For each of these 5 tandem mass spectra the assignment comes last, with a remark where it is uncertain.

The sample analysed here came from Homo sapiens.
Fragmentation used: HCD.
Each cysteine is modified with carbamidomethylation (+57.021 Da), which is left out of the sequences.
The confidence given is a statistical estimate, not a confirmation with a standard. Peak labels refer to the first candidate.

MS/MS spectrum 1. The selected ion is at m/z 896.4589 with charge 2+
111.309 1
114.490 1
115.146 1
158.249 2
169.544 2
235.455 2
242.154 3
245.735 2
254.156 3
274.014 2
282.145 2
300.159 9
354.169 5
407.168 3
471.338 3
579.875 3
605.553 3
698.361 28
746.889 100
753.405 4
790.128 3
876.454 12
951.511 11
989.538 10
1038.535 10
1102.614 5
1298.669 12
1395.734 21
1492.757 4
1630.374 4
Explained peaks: y7 753.405, y9 951.511, y10 1038.535, y12 1298.669, y13 1395.734, y13²⁺ 698.361, y14 1492.757, y14²⁺ 746.889, b3 300.159, b3-H2O 282.145
Matches: {"ADLPPPYSPTPQGPAQR": "highly likely"}
PTMs: none
Monoisotopic mass: 1790.8951 Da
From protein: Cysteine and tyrosine-rich protein 1 (CYYR1, Q96J86)
Protein positions: 126-142
Order taken from the database: A1-L3, P6-Y7, P9-T10, P11-R17

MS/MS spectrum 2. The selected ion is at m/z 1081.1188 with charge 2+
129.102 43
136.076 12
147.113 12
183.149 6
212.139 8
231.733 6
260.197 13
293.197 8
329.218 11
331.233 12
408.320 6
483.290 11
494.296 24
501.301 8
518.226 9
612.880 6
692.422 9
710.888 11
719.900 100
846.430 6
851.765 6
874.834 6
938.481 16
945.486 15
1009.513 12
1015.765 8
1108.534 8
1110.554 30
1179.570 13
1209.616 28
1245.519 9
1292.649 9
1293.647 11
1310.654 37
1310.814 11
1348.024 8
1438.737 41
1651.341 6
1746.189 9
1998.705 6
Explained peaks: y1 147.113, y2 260.197, y1-H2O 129.102, imm. Y 136.076
Matches: {"TEHAKRKTVTAM(+15.99)AVVYVLK": "about even", "EEVTLRVVVRM(+15.99)PPQHIIK via the M+1 peak": "less likely"}
More than one sequence is compatible with the scan.

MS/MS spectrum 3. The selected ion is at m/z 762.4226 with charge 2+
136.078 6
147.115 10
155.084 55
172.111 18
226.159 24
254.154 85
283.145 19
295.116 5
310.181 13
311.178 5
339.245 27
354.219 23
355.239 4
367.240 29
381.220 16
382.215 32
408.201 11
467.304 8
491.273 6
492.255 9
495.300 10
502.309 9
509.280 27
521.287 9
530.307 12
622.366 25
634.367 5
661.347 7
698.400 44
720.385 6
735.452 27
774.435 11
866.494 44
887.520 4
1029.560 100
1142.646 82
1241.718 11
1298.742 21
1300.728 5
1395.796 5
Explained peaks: y1 147.115, y2 310.181, y3 381.220, y4 509.280, y5 622.366, y6 735.452, y7 866.494, y8 1029.560, y9 1142.646, y10 1241.718, y11 1298.742, y12 1395.796, y12²⁺ 698.400, b4 283.145, b5 382.215, b6 495.300, y4-H2O 491.273, y4-NH3 492.255, a5 354.219, a6 467.304, int(PG) 155.084, int(PGV) 254.154, int(YM) 295.116, int(LIQ) 355.239, int(PGVI) 367.240, int(IYM) 408.201, int(IYML) 521.287, int(PGVIY) 530.307, int(PGVIYM) 661.347, imm. Y 136.078
Matches: {"GAPGVIYMLIQAYK": "almost certain"}
PTMs: none
Monoisotopic mass: 1522.8218 Da
From protein: Glutathione S-transferase LANCL1 (LANCL1, O43813)
Protein positions: 278-291
Order taken from the database: G1-A2

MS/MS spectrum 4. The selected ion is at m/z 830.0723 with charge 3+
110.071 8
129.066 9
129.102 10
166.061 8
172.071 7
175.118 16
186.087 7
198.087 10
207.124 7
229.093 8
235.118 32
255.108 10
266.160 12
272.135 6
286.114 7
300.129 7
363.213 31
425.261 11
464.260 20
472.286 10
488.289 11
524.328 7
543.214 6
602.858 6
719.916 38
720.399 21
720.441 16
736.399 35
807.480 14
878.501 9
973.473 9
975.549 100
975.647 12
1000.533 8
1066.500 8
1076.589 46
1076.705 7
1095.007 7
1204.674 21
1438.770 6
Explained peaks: y1 175.118, y3 425.261, y4 524.328, y7 807.480, y9²⁺ 488.289, y11²⁺ 602.858, y13²⁺ 719.916, b2 129.066, b3 186.087, b5 300.129, b8 543.214, a5 272.135, int(GGG) 172.071, int(GGGG) 229.093, int(PHK) 363.213, int(PHKT) 464.260, imm. H 110.071
Matches: {"AGGGGGGENYDDPHKTPASPVVHIR": "almost certain"}
PTMs: none
Monoisotopic mass: 2487.1891 Da
From protein: Heterogeneous nuclear ribonucleoprotein L (HNRNPL, P14866)
Protein positions: 83-107
Order taken from the database: A1-G2, G6-E8, N9-D12, P13-H14, K15-T16, P17-A18, S19-V21, H23-I24

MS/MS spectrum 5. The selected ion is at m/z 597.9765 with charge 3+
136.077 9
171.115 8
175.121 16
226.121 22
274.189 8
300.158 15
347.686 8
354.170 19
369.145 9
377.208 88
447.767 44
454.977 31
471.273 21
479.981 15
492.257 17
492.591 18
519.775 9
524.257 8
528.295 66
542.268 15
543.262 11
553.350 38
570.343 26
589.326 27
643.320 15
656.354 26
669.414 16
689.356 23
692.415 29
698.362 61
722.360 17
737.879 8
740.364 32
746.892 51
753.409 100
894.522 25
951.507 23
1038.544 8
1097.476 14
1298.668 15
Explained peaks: y1 175.121, y4 471.273, y5 528.295, y6 656.354, y7 753.409, y7²⁺ 377.208, y9 951.507, y10 1038.544, y10²⁺ 519.775, y12 1298.668, y13²⁺ 698.362, y14²⁺ 746.892, b3 300.158, y13-H2O²⁺ 689.356, y14-H2O²⁺ 737.879, int(PQ) 226.121, int(PPPYS) 542.268, int(PPYSPT) 643.320, imm. Y 136.077
Matches: {"ADLPPPYSPTPQGPAQR": "almost certain"}
PTMs: none
Monoisotopic mass: 1790.8951 Da
From protein: Cysteine and tyrosine-rich protein 1 (CYYR1, Q96J86)
Protein positions: 126-142
Order taken from the database: A1-L3, P6-Y7, P9-T10, P14-Q16